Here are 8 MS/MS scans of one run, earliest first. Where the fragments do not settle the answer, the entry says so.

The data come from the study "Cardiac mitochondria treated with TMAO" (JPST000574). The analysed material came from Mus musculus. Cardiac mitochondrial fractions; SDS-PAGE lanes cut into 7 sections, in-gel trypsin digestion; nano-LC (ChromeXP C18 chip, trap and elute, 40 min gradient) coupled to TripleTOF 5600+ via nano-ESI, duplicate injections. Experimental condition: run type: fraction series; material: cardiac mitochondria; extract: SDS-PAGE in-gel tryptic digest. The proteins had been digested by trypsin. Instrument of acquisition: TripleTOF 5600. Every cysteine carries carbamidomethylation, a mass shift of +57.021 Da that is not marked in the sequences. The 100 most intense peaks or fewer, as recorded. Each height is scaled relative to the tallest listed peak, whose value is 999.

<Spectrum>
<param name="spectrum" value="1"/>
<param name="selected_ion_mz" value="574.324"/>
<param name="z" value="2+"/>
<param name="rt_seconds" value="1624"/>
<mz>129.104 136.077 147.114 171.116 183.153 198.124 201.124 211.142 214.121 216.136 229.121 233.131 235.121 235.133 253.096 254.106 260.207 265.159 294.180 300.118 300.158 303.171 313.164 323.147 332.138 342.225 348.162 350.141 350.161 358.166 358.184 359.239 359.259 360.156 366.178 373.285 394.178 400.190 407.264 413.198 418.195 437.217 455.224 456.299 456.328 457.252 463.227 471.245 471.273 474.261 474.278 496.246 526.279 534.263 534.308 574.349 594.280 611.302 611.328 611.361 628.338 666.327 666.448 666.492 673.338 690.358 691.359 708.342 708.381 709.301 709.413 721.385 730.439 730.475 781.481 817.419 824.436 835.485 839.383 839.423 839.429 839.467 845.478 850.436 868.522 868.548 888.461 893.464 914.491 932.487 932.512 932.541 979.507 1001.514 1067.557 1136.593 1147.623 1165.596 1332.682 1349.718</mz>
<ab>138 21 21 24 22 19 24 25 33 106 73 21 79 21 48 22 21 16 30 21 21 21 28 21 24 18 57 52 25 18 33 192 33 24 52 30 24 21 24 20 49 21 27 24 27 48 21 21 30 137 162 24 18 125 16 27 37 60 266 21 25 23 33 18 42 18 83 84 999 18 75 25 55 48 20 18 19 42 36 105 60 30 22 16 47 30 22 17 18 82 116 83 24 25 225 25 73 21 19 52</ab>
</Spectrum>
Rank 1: SKSDPIM[Oxidation]LLK (0.90)
Calculated monoisotopic mass: 1146.6318 Da
Labelled peaks: 129.104 [y_1-H2O]; 147.114 [y_1]; 198.124 [b_2-H2O]; 216.136 [b_2]; 303.171 [b_3]; 373.285 [y_3]; 400.190 [b_4-H2O]; 418.195 [b_4]; 611.302 [b_6-NH3]; 628.338 [b_6]; 730.439 [y_6]; 845.478 [y_7]; 868.522 [y_8-CH4SO]; 888.461 [b_8]; 914.491 [y_8-H2O]; 932.512 [y_8]; 1001.514 [b_9]

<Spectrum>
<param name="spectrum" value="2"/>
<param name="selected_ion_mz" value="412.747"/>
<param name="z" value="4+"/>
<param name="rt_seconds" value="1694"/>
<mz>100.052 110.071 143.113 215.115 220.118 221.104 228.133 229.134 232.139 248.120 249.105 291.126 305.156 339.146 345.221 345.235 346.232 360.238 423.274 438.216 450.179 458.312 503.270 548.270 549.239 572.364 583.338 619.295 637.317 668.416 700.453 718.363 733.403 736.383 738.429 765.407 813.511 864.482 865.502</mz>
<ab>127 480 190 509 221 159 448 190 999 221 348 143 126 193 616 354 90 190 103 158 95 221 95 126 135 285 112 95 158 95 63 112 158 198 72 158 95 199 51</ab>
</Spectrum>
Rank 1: KAVQHSNVVINLIGR (0.90)
Calculated monoisotopic mass: 1646.9580 Da
Labelled peaks: 110.071 [H immonium]; 215.115 [y_2-NH3]; 232.139 [y_2]; 339.146 [int. HSN]; 345.221 [y_3]; 438.216 [int. HSNV]; 458.312 [y_4]; 572.364 [y_5]; 668.416 [y_6-NH3]; 765.407 [b_7]; 864.482 [b_8]

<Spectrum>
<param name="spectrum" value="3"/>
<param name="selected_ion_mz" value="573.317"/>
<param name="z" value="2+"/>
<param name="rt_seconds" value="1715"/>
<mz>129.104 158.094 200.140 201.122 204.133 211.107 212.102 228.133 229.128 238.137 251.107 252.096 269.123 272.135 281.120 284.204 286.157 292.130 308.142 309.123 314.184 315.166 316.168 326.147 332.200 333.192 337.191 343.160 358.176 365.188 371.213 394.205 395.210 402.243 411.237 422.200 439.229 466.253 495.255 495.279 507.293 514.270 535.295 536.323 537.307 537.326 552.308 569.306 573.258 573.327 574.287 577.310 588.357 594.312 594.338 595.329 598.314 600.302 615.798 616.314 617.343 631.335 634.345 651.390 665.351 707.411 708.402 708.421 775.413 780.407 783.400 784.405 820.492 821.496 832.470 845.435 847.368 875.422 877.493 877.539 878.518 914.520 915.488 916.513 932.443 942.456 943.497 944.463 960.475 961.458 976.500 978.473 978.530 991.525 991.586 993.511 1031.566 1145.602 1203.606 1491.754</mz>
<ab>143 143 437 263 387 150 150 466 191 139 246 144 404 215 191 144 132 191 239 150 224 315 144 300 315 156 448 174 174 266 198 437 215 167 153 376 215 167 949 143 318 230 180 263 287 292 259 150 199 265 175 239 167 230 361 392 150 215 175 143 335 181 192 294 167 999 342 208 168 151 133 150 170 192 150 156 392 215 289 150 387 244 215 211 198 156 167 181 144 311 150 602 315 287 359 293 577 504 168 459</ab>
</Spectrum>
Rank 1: GPNGLLVYQGK (0.99)
Calculated monoisotopic mass: 1144.6241 Da
Labelled peaks: 204.133 [y_2]; 252.096 [b_3-NH3]; 269.123 [b_3]; 309.123 [b_4-NH3]; 314.184 [y_3-H2O]; 315.166 [y_3-NH3]; 316.168 [y_3-NH3+i]; 326.147 [b_4]; 402.243 [y_7-NH3²⁺]; 411.237 [a_5]; 422.200 [b_5-NH3]; 439.229 [b_5]; 495.255 [y_4]; 535.295 [b_6-NH3]; 552.308 [b_6]; 594.312 [y_5]; 634.345 [b_7-NH3]; 651.390 [b_7]; 707.411 [y_6]; 708.421 [y_6+i]; 820.492 [y_7]

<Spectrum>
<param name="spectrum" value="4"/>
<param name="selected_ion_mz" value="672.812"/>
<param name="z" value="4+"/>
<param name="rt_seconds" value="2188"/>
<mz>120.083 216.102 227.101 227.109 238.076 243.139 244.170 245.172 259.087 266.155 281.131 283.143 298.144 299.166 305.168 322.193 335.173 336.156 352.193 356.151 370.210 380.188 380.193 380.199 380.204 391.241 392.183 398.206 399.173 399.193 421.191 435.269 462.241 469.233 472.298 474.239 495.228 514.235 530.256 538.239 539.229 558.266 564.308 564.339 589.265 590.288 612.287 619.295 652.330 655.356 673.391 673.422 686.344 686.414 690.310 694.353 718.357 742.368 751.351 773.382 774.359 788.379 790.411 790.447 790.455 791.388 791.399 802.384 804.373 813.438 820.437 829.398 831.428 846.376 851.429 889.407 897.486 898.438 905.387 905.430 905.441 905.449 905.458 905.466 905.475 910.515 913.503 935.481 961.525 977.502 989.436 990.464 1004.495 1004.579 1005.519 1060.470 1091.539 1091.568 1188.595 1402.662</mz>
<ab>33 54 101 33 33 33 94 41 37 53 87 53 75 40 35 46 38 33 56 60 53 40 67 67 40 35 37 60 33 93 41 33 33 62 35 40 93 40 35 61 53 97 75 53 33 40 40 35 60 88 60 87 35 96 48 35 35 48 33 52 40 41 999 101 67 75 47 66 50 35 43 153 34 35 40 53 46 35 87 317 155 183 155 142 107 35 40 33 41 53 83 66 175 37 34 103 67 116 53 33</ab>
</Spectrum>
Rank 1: ATFHTPFSQLGQSPEACSSYTFPK (0.90)
Calculated monoisotopic mass: 2687.2326 Da
Labelled peaks: 120.083 [F immonium]; 244.170 [y_2]; 391.241 [y_3]; 495.228 [y_8²⁺]; 558.266 [b_5]; 655.356 [y_5]; 742.368 [y_6]; 802.384 [b_7]; 829.398 [y_7]; 889.407 [b_8]; 989.436 [y_8]; 1060.470 [y_9]; 1402.662 [b_13]

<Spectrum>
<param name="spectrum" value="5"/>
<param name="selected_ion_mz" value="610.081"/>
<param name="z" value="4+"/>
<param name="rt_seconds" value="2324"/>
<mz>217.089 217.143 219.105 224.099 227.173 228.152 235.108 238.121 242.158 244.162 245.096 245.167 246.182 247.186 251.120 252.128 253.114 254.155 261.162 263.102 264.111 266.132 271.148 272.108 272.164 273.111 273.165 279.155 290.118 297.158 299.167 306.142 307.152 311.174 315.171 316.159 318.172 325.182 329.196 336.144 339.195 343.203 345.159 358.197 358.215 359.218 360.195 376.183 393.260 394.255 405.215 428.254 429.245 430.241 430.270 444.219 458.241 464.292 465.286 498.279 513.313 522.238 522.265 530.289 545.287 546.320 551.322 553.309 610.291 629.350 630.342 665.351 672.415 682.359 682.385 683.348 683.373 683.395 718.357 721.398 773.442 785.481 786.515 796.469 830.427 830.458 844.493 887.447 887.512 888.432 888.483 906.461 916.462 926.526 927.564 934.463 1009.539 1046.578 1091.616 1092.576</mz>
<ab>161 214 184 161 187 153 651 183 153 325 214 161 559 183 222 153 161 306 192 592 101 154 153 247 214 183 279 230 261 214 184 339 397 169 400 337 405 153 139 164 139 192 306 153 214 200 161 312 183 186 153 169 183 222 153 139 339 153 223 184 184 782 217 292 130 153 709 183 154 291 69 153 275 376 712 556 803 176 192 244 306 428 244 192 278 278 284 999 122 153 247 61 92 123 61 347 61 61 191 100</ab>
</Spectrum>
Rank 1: ISALQSAGVVVSM[Oxidation]SPAQLGTTIYK (0.60)
Labelled peaks: 244.162 [a_3]; 254.155 [b_3-H2O]; 272.164 [b_3]; 513.313 [b_5]; 546.320 [y_10²⁺]; 665.351 [y_6-NH3]; 682.385 [y_6]; 926.526 [b_10]; 1091.616 [y_10]

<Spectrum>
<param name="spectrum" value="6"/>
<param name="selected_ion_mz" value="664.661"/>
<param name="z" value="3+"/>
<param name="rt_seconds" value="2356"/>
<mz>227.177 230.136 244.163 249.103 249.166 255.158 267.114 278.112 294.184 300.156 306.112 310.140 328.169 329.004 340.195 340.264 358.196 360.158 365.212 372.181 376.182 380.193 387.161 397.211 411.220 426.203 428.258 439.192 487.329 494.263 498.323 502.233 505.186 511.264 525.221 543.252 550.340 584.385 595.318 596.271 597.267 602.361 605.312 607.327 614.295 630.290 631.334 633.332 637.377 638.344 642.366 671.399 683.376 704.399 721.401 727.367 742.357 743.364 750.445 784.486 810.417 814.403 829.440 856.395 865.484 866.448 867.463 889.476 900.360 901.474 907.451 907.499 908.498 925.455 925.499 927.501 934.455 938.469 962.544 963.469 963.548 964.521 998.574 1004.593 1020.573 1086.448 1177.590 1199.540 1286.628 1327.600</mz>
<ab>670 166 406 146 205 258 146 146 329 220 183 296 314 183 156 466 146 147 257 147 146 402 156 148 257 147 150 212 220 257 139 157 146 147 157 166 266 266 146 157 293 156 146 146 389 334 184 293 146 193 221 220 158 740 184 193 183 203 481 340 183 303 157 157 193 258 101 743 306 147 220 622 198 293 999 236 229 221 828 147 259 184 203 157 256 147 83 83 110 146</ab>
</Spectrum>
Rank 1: none found

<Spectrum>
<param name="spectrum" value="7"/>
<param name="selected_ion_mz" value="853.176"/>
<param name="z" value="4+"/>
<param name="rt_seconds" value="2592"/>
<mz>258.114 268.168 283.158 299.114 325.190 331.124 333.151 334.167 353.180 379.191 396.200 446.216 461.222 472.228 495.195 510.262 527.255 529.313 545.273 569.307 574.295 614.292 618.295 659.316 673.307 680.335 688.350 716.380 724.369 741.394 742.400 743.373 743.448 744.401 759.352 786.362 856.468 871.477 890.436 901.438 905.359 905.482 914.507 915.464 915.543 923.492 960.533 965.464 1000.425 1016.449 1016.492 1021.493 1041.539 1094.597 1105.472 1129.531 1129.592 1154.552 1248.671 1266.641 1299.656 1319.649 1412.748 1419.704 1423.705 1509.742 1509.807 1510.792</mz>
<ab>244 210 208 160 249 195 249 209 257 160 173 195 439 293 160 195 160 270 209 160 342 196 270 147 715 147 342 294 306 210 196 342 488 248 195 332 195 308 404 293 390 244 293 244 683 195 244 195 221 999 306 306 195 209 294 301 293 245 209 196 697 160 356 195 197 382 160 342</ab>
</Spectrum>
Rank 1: none found

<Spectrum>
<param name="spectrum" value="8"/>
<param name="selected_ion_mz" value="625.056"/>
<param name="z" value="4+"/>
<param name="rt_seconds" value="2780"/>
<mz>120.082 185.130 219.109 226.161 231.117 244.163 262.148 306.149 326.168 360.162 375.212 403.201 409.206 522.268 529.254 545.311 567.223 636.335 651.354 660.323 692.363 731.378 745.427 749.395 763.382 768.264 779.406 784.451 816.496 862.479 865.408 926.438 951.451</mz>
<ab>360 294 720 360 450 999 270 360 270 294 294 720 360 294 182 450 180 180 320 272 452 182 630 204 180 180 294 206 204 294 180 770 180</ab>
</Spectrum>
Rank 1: no reliable match